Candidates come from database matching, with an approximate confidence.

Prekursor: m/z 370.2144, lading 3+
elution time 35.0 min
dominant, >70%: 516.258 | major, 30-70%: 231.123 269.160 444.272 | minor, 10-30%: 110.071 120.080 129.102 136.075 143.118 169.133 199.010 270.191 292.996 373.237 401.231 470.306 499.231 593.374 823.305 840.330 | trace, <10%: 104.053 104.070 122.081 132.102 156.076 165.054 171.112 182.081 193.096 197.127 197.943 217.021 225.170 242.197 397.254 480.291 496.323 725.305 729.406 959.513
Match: RLMDPVKHI
Chance of being right: 99%
Modified residues: none; Precursor mass error: -0.8 ppm; Share of listed intensity explained: 51%; Bonds covered: 7 of 8; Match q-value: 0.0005; Precursor neutral mass: 1107.621 Da; Order not fixed by the main ion series: R1-L2
Labelled peaks: y1 (132.10), y2 (269.16), y3 (397.25), y4 (496.32), y5 (593.37), b2 (270.19), b3 (401.23), b4 (516.26), b4-NH3 (499.23), b8-H2O (959.51), a2 (242.20), a3 (373.24), PV-CO internal (169.13), PV internal (197.13), Imm-M (104.05), Imm-H (110.07)

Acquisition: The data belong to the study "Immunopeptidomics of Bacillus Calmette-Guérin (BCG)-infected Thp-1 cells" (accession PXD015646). Protease treatment was omitted before the peptides were measured. Measurements were performed with Orbitrap Fusion Lumos as the instrument.